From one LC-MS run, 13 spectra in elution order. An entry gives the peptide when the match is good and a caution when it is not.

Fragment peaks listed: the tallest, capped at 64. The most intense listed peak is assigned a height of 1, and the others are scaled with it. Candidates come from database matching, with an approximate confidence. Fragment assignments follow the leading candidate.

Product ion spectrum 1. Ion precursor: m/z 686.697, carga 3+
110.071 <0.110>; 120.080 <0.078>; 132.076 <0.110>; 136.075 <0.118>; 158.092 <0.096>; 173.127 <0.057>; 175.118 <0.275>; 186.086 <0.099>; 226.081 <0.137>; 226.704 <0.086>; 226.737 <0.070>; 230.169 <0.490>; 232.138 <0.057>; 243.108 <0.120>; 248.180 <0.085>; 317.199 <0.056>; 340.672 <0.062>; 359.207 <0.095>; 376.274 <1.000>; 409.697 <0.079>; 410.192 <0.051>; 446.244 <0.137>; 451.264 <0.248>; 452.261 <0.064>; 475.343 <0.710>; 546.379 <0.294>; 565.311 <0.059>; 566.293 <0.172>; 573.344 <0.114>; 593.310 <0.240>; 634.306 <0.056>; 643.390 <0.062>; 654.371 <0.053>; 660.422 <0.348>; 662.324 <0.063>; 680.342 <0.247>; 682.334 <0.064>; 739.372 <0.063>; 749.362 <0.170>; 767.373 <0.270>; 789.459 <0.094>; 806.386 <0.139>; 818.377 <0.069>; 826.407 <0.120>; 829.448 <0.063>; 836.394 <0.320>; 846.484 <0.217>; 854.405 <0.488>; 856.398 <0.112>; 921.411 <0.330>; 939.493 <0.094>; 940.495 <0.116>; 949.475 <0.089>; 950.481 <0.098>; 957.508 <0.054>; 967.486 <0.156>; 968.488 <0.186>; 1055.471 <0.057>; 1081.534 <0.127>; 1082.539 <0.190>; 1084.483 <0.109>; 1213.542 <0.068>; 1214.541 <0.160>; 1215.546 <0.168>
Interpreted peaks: 376.274: y1 +K(tmt), 475.343: y2 +V, 546.379: y3 +A, 660.422: y4 +N, 789.459: y5 +E, 846.484: y6 +G, 566.293: y14+++, 359.207: b1 +(tmt)-E, 446.244: b2 +S, 593.310: b3 +F, 680.342: b4 +S, 767.373: b5 +S, 854.405: b6 +S, 967.486: b7 +L, 1081.534: b8 +N, 643.390: y4-NH3, 957.508: y7-NH3, 749.362: b5-H2O, 836.394: b6-H2O, 949.475: b7-H2O, 565.311: a3, 739.372: a5, 826.407: a6, 939.493: a7, 158.092: internal QG-CO, 186.086: internal QG, 243.108: internal NQ, 120.080: imm. F, 230.169: intact tag, 940.495: a7 M+1, 950.481: b7-H2O M+1, 968.488: b7 M+1, 1082.539: b8 M+1
Potential peptides:
* (tmt)-ESFSSSLNQGENAVK(tmt) isolated at M+3 - 0.98
Calculated mass: 2054.0686 Da | Precursor neutral mass: 2057.069 Da (M+3 peak)

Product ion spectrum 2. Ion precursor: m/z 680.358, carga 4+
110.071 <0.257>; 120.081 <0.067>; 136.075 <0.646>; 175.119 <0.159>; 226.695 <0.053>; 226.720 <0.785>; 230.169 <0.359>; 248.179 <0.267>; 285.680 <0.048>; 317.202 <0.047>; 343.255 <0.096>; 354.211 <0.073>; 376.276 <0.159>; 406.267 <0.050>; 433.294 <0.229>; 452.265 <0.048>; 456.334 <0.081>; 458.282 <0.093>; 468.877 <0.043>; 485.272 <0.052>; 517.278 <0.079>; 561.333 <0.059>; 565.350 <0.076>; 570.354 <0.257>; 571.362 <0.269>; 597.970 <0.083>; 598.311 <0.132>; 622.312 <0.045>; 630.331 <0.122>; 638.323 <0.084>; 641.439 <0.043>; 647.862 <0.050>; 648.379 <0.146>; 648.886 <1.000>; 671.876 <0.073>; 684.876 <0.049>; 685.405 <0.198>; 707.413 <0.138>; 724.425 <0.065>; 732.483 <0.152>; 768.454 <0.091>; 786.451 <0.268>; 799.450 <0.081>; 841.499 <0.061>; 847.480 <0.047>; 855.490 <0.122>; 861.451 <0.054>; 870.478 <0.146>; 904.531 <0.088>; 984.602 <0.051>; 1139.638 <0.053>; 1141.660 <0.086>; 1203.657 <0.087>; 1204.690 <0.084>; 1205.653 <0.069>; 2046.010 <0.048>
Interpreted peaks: 376.276: y1 +K(tmt), 433.294: y2 +G, 570.354: y3 +H, 285.680: y3++, 707.413: y4 +H, 354.211: y4++, 870.478: y5 +Y, 485.272: y6++ +V, 684.876: y10++, 799.450: y13++ +GTA, 343.255: b1 +(tmt)-I, 456.334: b2 +L, 571.362: b3 +D, 685.405: b4 +N, 786.451: b5 +T, 768.454: b5-H2O, 110.071: imm. H, 136.075: imm. Y, 230.169: intact tag
Potential peptides:
* (tmt)-ILDNTYGN(deam)GTANTALVYHHGK(tmt) - 0.90
Calculated mass: 2717.4179 Da | Precursor neutral mass: 2717.403 Da

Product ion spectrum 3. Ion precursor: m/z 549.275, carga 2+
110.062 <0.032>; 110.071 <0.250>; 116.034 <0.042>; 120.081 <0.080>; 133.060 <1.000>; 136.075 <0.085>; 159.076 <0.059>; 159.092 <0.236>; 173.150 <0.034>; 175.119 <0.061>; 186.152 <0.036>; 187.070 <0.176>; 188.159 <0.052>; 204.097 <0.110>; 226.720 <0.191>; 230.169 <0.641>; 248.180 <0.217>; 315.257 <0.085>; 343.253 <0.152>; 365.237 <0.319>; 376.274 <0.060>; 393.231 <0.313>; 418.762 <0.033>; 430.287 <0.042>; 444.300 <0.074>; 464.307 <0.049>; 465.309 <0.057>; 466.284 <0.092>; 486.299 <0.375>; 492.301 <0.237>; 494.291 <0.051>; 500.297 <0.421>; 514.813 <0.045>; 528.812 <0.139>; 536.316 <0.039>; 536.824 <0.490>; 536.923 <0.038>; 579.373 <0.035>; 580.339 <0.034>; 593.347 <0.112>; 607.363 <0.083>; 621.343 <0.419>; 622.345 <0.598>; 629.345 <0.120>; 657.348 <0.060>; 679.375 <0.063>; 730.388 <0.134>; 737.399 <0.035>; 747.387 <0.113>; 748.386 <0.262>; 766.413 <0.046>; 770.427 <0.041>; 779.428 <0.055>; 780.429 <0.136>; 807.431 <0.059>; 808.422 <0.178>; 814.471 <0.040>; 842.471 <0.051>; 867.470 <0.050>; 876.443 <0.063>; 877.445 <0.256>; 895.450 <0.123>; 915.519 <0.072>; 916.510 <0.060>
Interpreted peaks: 133.060: y1 +N, 204.097: y2 +A, 393.231: b1 +(tmt)-Y, 492.301: b2 +V, 621.343: b3 +E, 807.431: b4 +W, 116.034: y1-NH3, 187.070: y2-NH3, 876.443: b5-H2O, 365.237: a1, 464.307: a2, 593.347: a3, 779.428: a4, 136.075: imm. Y, 159.092: imm. W, 230.169: intact tag
Potential peptides:
* (tmt)-YVEWSAN - 0.99
Calculated mass: 1096.5392 Da | Precursor neutral mass: 1096.535 Da

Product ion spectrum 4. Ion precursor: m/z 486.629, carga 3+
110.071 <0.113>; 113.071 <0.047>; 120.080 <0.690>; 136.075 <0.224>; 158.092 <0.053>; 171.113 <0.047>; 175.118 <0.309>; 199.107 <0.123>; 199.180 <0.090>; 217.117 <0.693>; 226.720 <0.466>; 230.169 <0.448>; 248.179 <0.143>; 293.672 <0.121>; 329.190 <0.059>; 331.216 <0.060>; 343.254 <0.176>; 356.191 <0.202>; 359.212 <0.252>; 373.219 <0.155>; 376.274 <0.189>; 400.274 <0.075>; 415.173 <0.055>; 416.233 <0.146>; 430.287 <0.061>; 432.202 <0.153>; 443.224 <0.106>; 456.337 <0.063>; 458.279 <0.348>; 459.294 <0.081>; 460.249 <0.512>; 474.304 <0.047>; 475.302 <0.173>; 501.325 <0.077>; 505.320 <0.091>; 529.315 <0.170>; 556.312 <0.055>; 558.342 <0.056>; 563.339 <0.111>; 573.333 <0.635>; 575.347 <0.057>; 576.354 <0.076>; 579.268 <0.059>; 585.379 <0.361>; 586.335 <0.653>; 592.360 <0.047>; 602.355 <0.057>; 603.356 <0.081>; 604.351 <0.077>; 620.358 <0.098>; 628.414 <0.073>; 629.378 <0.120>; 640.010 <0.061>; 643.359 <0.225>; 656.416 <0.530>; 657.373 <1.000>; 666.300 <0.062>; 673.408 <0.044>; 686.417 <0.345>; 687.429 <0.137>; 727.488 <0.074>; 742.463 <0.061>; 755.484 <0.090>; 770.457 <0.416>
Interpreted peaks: 175.118: y1 +R, 373.219: y3 +PT, 460.249: y4 +S, 573.333: y5 +L, 686.417: y6 +I, 359.212: b1 +(tmt)-E, 458.279: b2 +V, 586.335: b3 +Q, 657.373: b4 +A, 770.457: b5 +L, 158.092: y1-NH3, 356.191: y3-NH3, 443.224: y4-NH3, 556.312: y5-NH3, 331.216: a1, 430.287: a2, 558.342: a3, 629.378: a4, 742.463: a5, 171.113: internal PT-CO, 199.107: internal PT, 230.169: intact tag, 687.429: y6 M+1
Potential peptides:
* (tmt)-EVQALILSPTR isolated at M+2 - 0.99
Calculated mass: 1454.8660 Da | Precursor neutral mass: 1456.865 Da (M+2 peak)

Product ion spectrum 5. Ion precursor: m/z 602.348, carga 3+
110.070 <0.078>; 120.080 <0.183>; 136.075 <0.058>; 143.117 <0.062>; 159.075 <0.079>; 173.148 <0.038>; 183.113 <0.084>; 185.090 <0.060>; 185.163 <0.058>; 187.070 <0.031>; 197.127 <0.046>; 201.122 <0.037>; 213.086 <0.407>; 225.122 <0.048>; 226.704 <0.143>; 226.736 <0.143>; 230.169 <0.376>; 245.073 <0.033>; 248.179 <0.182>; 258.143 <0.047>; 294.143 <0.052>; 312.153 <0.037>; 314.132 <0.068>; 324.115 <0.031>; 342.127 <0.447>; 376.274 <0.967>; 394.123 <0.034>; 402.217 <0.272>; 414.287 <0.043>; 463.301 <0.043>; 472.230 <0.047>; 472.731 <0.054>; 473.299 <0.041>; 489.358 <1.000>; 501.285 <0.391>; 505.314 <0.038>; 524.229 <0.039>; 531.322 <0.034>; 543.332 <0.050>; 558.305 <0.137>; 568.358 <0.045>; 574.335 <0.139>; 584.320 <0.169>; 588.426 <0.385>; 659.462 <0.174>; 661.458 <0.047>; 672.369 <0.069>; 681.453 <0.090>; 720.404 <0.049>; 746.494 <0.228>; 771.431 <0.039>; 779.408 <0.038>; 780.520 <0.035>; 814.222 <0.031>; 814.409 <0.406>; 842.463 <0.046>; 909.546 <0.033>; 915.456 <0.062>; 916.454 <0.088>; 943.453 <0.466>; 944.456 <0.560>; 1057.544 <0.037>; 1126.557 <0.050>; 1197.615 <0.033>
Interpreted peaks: 376.274: y1 +K(tmt), 489.358: y2 +I, 588.426: y3 +V, 659.462: y4 +A, 746.494: y5 +S, 402.217: b2 +(tmt)-GD, 501.285: b3 +V, 814.409: b6 +TPD, 943.453: b7 +E, 584.320: b4-H2O, 915.456: a7, 159.075: internal SA, 183.113: internal VT-H2O, 185.090: internal PD-CO, 201.122: internal VT, 213.086: internal PD, 245.073: internal DE, 258.143: internal SAV, 314.132: internal TPD, 324.115: internal PDE-H2O, 342.127: internal PDE, 230.169: intact tag, 916.454: a7 M+1, 944.456: b7 M+1
Potential peptides:
* (tmt)-GDVTPDELSAVIK(tmt) isolated at M+3 - 0.99
Calculated mass: 1801.0239 Da | Precursor neutral mass: 1804.022 Da (M+3 peak)

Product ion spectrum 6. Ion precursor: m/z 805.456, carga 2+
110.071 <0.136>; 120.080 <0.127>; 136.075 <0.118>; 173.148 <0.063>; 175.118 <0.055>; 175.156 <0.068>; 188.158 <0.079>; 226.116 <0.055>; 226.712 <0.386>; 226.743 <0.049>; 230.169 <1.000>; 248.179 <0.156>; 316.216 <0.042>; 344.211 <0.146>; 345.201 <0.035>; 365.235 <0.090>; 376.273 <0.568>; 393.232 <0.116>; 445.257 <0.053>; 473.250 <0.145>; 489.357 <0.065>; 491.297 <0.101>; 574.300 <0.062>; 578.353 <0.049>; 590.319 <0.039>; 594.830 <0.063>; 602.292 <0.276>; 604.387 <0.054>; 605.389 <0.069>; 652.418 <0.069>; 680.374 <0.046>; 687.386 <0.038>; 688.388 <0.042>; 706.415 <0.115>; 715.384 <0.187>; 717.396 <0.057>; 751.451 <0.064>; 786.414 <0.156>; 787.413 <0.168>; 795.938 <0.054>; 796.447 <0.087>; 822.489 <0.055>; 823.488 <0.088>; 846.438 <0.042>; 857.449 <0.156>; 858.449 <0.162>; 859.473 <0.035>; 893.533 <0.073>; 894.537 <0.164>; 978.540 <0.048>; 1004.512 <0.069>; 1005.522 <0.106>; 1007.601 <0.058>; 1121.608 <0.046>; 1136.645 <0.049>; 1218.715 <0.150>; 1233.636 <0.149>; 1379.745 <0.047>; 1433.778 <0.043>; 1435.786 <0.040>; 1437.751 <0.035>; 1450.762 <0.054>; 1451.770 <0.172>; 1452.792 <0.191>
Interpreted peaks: 376.273: y1 +K(tmt), 491.297: y2 +D, 604.387: y3 +L, 751.451: y4 +F, 822.489: y5 +A, 893.533: y6 +A, 344.211: b1 +(tmt)-N, 473.250: b2 +E, 602.292: b3 +E, 715.384: b4 +I, 786.414: b5 +A, 857.449: b6 +A, 1004.512: b7 +F, 316.216: a1, 445.257: a2, 574.300: a3, 687.386: a4, 795.938: precursor-NH3++, 120.080: imm. F, 230.169: intact tag, 605.389: y3 M+1, 688.388: a4 M+1, 787.413: b5 M+1, 796.447: precursor-NH3++ M+1, 823.488: y5 M+1, 858.449: b6 M+1, 894.537: y6 M+1, 1005.522: b7 M+1
Potential peptides:
* (tmt)-NEEIAAFLDK(tmt) isolated at M+2 - 0.99
Calculated mass: 1606.8972 Da | Precursor neutral mass: 1608.897 Da (M+2 peak)

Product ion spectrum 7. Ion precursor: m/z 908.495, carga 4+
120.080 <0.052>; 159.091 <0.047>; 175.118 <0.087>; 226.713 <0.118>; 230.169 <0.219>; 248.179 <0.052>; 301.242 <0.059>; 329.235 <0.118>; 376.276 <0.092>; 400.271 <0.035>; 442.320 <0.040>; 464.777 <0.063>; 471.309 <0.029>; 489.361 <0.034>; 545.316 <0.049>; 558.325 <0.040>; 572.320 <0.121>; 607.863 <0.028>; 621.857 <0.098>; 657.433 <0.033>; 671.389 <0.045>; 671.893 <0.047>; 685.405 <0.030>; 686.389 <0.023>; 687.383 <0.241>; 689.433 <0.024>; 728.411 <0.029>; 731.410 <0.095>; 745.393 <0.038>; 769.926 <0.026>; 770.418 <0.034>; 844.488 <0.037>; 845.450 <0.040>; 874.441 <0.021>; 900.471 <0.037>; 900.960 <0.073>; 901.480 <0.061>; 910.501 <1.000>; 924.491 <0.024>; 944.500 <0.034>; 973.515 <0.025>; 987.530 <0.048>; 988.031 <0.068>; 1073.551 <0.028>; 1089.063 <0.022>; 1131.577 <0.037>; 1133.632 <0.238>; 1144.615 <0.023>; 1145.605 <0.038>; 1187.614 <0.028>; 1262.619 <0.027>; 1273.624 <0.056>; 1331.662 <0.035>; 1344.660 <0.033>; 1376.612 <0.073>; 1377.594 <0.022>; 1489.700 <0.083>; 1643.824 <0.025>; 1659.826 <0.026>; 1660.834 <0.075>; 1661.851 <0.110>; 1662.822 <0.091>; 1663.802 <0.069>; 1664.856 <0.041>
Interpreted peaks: 376.276: y1 +K(tmt), 731.410: y4 +PEE, 844.488: y5 +I, 1664.856: y13, 987.530: y16++ +PLV, 464.777: b4++, 572.320: b6++ +SQ, 621.857: b7++ +V, 671.389: b8++ +V, 728.411: b9++ +N, 1145.605: b17++, 769.926: b10-H2O++, 770.418: b10-NH3++, 1187.614: b18-NH3++, 230.169: intact tag, 671.893: b8++ M+1, 988.031: y16++ M+1
Potential peptides:
* (tmt)-K(tmt)PEDSQVVNTTPLVETATPIADIPEEK(tmt) and a sodium ion in place of a proton (+21.982 Da), position not fixed by the fragments - 0.40
Precursor neutral mass: 3629.951 Da

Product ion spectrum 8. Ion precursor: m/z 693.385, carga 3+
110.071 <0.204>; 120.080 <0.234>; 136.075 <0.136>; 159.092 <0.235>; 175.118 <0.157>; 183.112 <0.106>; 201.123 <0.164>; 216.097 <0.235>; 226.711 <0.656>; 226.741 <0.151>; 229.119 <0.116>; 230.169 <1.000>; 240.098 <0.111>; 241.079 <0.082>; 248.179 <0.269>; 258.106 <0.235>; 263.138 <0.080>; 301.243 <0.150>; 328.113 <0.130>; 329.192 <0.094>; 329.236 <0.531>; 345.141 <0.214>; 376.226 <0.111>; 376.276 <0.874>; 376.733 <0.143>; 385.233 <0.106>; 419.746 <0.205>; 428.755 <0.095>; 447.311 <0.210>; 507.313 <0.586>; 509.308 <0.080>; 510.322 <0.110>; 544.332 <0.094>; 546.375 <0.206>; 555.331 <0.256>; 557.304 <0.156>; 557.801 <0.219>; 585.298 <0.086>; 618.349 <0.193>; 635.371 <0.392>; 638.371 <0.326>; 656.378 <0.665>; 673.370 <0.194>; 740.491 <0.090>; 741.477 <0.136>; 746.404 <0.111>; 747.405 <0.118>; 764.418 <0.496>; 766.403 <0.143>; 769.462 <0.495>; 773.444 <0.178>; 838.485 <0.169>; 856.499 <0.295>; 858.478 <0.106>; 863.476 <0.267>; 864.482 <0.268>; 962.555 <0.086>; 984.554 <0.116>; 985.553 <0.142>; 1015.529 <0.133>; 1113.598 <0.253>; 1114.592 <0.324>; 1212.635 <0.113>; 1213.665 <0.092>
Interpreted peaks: 376.276: y1 +K(tmt), 507.313: y2 +M, 635.371: y3 +Q, 764.418: y4 +E, 863.476: y5 +V, 962.555: y6 +V, 329.236: b1 +(tmt)-V, 555.331: b3 +PE, 656.378: b4 +T, 769.462: b5 +L, 856.499: b6 +S, 984.554: b7 +Q, 1113.598: b8 +E, 618.349: y3-NH3, 746.404: y4-H2O, 638.371: b4-H2O, 838.485: b6-H2O, 301.243: a1, 741.477: a5, 183.112: internal LS-H2O, 201.123: internal LS, 216.097: internal SQ, 229.119: internal EV, 240.098: internal QE-H2O, 258.106: internal QE, 345.141: internal SQE, 230.169: intact tag, 747.405: y4-H2O M+1, 864.482: y5 M+1, 985.553: b7 M+1, 1114.592: b8 M+1
Potential peptides:
* (tmt)-VPETLSQEVVEQMK(tmt) isolated at M+3 - 0.99
Calculated mass: 2074.1386 Da | Precursor neutral mass: 2077.133 Da (M+3 peak)

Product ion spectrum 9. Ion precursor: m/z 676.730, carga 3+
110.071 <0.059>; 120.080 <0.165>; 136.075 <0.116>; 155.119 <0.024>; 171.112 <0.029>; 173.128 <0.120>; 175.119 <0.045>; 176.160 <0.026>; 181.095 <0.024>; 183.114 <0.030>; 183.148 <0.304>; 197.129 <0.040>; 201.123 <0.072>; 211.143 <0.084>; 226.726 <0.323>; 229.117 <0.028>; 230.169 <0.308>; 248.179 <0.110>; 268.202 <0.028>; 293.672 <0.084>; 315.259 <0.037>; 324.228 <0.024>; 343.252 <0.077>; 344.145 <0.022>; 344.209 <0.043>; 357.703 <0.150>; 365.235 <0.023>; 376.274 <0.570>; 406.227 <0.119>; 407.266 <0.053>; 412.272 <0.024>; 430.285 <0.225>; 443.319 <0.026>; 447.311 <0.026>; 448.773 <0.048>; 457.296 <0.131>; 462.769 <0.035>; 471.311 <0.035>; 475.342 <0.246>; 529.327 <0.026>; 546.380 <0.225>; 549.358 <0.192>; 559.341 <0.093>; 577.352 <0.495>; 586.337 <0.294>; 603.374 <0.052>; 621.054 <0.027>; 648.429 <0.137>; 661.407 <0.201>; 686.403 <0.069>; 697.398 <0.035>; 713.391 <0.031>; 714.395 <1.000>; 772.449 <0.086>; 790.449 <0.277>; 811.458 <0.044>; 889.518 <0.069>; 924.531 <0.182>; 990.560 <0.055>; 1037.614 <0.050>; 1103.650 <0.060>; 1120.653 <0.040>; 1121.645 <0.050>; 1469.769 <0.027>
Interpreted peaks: 376.274: y1 +K(tmt), 475.342: y2 +V, 546.380: y3 +A, 661.407: y4 +D, 790.449: y5 +E, 889.518: y6 +V, 990.560: y7 +T, 1103.650: y8 +L, 344.209: b1 +(tmt)-N, 457.296: b2 +L, 586.337: b3 +E, 714.395: b4 +Q, 924.531: b6 +PI, 1037.614: b7 +L, 1120.653: b8-H2O, 1121.645: b8-NH3, 686.403: a4, 171.112: internal AV, 173.128: internal TV-CO, 183.114: internal TV-H2O, 183.148: internal PI-CO, 201.123: internal TV, 211.143: internal PI, 229.117: internal VE, 324.228: internal PIL, 344.145: internal VED, 230.169: intact tag
Potential peptides:
* (tmt)-NLEQPILTVEDAVK(tmt) isolated at M+1 - 0.99
Calculated mass: 2026.1716 Da | Precursor neutral mass: 2027.168 Da (M+1 peak)

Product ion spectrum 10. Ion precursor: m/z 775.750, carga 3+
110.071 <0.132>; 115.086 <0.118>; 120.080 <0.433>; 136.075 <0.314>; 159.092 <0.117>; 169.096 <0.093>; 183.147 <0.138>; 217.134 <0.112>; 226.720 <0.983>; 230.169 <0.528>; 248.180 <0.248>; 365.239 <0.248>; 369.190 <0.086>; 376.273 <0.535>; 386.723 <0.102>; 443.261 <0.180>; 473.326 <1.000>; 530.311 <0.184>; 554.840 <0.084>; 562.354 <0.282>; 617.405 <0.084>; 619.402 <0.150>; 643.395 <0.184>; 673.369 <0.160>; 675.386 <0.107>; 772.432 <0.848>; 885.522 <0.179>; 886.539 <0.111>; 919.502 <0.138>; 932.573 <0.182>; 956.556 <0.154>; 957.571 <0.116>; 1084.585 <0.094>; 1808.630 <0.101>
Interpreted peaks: 376.273: y1 +K(tmt), 473.326: y2 +P, 675.386: y4 +SD, 919.502: y6 +PF, 530.311: b4, 643.395: b5 +L, 772.432: b6 +E, 885.522: b7 +L, 956.556: b8 +A, 120.080: imm. F, 136.075: imm. Y, 230.169: intact tag, 886.539: b7 M+1, 957.571: b8 M+1
Potential peptides:
* (tmt)-AASALELAQAYSPFSDPK(tmt) isolated at M+1 - 0.90
* (tmt)-AASALELAQ(deam)AYSPFSDPK(tmt) - 0.10
The extra dalton could be deamidation or an isotope peak.
Calculated mass: 2323.2466 Da | Precursor neutral mass: 2324.228 Da (M+1 peak)

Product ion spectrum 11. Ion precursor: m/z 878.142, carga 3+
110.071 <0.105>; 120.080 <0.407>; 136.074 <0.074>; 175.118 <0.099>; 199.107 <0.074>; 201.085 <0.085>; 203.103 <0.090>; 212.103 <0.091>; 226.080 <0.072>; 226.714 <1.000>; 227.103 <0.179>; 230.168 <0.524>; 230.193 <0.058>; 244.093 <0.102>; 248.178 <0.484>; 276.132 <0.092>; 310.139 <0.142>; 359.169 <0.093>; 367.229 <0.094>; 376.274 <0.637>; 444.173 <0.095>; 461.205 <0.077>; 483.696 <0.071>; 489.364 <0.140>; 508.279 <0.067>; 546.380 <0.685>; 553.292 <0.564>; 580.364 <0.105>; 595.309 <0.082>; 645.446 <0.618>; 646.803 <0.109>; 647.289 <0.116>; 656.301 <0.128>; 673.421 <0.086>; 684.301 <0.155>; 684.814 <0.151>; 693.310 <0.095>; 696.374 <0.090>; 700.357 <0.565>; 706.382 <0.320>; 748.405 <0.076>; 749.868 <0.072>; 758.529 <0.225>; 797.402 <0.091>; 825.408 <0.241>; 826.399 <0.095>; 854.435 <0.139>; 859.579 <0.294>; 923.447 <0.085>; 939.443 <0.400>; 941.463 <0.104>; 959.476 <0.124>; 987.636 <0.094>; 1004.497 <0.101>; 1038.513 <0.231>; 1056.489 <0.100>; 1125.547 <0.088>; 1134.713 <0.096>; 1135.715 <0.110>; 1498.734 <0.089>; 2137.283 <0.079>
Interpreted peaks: 376.274: y1 +K(tmt), 489.364: y2 +L, 546.380: y3 +G, 645.446: y4 +V, 758.529: y5 +I, 859.579: y6 +T, 987.636: y7 +Q, 1134.713: y8 +F, 367.229: b1 +(tmt)-H, 553.292: b3 +AD, 700.357: b4 +F, 797.402: b5 +P, 854.435: b6 +G, 941.463: b7 +S, 1056.489: b8 +N(deam), 693.310: b12++, 749.868: b13++ +L, 923.447: b7-H2O, 656.301: b11-NH3++, 684.301: b12-H2O++, 684.814: b12-NH3++, 276.132: internal FQ, 110.071: imm. H, 120.080: imm. F, 230.168: intact tag, 1135.715: y8 M+1
Potential peptides:
* (tmt)-HADFPGSN(deam)NGTGLFQTIVGLK(tmt) - 0.55
* (tmt)-HADFPGSNN(deam)GTGLFQTIVGLK(tmt) - 0.45
Positional isomers that this scan does not fully resolve.
Precursor neutral mass: 2631.404 Da

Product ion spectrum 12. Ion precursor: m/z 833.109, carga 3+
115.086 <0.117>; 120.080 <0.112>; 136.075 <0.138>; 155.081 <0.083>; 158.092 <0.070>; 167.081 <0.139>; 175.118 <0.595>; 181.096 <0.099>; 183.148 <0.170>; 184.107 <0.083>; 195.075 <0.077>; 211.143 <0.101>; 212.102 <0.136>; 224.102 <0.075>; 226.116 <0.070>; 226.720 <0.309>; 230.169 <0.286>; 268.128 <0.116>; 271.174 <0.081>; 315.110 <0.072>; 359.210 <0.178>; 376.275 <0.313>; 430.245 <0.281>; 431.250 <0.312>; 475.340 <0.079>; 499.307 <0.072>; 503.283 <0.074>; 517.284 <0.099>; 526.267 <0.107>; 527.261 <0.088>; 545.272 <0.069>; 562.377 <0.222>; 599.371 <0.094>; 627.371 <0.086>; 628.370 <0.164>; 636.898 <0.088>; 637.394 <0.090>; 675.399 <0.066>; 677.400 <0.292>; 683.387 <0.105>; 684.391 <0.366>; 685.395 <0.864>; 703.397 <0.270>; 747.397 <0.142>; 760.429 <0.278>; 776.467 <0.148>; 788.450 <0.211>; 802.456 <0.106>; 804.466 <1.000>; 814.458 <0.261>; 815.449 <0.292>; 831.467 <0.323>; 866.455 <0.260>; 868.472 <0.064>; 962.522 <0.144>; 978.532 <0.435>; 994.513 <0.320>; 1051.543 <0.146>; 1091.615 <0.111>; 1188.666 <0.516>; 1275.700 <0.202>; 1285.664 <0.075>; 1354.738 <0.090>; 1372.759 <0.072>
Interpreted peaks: 376.275: y1 +K(tmt), 475.340: y2 +V, 562.377: y3 +S, 677.400: y4 +D, 776.467: y5 +V, 962.522: y7 +DA, 703.397: b4, 866.455: b5 +Y, 994.513: b6 +Q, 1051.543: b7 +G, 499.307: b3-H2O, 685.395: b4-H2O, 675.399: a4, 315.110: internal GPC(cam), 136.075: imm. Y, 230.169: intact tag
Potential peptides:
* (tmt)-LSSWYQGPC(cam)LLDAVDSVK(tmt) isolated at M+1 - 0.99
Calculated mass: 2495.3136 Da | Precursor neutral mass: 2496.305 Da (M+1 peak)

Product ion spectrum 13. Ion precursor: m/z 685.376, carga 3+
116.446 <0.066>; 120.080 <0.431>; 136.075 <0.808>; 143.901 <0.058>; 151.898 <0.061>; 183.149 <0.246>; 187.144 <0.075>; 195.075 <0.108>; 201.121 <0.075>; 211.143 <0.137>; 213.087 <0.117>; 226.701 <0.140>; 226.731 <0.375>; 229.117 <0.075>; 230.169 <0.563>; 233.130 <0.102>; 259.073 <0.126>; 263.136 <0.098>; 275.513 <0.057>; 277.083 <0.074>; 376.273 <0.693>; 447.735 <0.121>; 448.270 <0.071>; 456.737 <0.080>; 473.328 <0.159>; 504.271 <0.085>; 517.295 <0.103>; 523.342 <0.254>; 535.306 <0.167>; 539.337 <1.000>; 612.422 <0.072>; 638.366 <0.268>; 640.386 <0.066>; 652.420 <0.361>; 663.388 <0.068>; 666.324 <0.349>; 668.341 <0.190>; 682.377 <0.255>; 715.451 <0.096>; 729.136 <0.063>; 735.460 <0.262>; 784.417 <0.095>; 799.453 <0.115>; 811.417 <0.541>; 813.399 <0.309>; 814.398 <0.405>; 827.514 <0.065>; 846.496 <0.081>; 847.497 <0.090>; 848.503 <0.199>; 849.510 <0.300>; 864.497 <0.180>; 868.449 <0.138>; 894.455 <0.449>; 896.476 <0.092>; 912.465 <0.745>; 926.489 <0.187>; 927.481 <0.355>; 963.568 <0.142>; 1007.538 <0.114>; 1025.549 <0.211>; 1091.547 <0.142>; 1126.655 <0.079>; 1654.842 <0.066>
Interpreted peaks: 376.273: y1 +K(tmt), 539.337: y2 +Y, 652.420: y3 +I, 799.453: y4 +M(ox), 448.270: b2 +(tmt)-FA, 535.306: b3 +S, 682.377: b4 +F, 811.417: b5 +E, 912.465: b6 +T, 1025.549: b7 +I, 735.460: y4-CH4SO, 864.497: y5-CH4SO, 963.568: y6-CH4SO, 517.295: b3-H2O, 894.455: b6-H2O, 1007.538: b7-H2O, 201.121: internal VE-CO, 229.117: internal VE, 259.073: internal EM(ox)-H2O, 277.083: internal EM(ox), 120.080: imm. F, 136.075: imm. Y, 230.169: intact tag
Potential peptides:
* (tmt)-FASFETIVEM(ox)IYK(tmt) isolated at M+2 - 0.99
Calculated mass: 2051.1055 Da | Precursor neutral mass: 2053.106 Da (M+2 peak)

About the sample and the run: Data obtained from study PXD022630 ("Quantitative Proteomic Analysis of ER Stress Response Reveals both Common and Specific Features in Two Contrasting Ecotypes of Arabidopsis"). The analysed material came from Arabidopsis thaliana. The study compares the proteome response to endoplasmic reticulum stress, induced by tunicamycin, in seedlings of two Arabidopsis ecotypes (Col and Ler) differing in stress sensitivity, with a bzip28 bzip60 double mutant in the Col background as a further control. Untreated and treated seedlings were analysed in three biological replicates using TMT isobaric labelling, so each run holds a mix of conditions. The sample: material: whole seedlings. The digest was prepared with trypsin. Data were collected with HCD fragmentation on Q Exactive.